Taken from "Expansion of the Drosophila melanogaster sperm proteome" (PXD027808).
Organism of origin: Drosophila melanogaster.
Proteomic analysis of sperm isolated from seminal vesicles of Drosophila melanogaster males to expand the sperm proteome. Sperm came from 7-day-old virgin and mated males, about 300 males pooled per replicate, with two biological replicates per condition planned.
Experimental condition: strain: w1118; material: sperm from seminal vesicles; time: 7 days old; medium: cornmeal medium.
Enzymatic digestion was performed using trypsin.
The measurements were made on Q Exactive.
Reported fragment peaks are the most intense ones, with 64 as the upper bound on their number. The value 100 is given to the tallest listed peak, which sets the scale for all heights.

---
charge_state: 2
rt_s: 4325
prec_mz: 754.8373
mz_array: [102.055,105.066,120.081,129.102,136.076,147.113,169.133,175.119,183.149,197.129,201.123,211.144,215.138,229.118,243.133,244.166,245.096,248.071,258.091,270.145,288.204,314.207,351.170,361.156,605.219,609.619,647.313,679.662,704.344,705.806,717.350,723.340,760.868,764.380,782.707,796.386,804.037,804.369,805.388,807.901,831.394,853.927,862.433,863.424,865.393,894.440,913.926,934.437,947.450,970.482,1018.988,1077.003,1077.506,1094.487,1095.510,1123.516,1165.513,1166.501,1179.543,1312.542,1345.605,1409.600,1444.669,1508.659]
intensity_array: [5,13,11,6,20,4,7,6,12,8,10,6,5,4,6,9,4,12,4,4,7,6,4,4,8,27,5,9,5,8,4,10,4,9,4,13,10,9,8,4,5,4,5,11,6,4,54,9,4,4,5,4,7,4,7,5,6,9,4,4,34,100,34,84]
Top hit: VPM[Oxidation]AC[Carbamidomethyl]EMWAELR
Match confidence: firm
Precursor mass error: -1.4 ppm; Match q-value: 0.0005; Measured neutral mass: 1507.660 Da; Order taken from the database: E6-E10
Peak annotations: 102.055 = Imm-E; 169.133 = a2; 175.119 = y1; 197.129 = b2; 288.204 = y2; 934.437 = y7; 1094.487 = y8; 1165.513 = y9; 1312.542 = y10; 1345.605 = y11-CH4SO; 1409.600 = y11; 1508.659 = precursor